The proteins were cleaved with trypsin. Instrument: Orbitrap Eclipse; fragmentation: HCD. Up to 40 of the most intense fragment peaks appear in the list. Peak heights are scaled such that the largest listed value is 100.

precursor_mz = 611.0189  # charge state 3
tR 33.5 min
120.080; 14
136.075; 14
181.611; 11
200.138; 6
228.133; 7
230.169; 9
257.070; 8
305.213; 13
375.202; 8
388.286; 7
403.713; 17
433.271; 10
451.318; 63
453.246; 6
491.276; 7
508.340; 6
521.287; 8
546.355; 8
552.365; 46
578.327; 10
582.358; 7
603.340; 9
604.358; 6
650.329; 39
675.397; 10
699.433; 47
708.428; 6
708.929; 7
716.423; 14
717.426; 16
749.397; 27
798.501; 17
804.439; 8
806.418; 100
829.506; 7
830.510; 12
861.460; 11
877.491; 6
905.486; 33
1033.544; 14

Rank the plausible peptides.
[+304.2071]-SEEVGVQVFTK[+304.2071]
Assignment confidence: very high
Competing matches: n/a

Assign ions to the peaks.
F immonium 120.080
VQ-CO internal 200.138
VQ internal 228.133
whole tag 305.213
QVF internal 375.202
y1+ 451.318
b2+ 521.287
y2+ 552.365
y8-H2O++ 582.358
b3+ 650.329
y3+ 699.433
b4+ 749.397
y4+ 798.501
b5+ 806.418
a6+ 877.491
b6+ 905.486
b7+ 1033.544

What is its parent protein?
Transforming growth factor-beta receptor-associated protein 1 (TGFBRAP1, Q8WUH2), residues 553 to 563.

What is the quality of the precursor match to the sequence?
By calculation the m/z is 611.0201, which means an error of -1.9 ppm.

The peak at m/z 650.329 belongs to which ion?
It is b3+ at m/z 650.329: the first 3 residues (SEE), charge 1+.

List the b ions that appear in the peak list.
b2, b3, b4, b5, b6 and b7.